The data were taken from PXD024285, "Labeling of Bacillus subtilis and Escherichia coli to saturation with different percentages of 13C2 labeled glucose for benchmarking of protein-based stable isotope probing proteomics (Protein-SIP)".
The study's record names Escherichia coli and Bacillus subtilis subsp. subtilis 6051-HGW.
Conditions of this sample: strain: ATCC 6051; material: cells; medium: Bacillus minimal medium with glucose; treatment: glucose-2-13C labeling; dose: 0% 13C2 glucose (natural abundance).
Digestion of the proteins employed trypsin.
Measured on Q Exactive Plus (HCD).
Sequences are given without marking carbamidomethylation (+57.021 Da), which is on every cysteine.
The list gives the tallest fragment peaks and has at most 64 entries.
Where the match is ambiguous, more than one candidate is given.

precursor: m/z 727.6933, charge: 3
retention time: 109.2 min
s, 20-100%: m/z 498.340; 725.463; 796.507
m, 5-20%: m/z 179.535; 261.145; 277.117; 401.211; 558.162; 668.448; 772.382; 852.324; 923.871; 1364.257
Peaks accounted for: y8 at 796.507, y7 at 725.463, y4 at 498.340, y6 at 668.448, internal FE at 277.117, b7 at 852.324, b5-H2O at 558.162
Candidate: ENGCDIYFEASVAGGIPILR 90%
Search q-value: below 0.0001
Protein match: Homoserine dehydrogenase (hom, P19582)
Position in protein: 121-140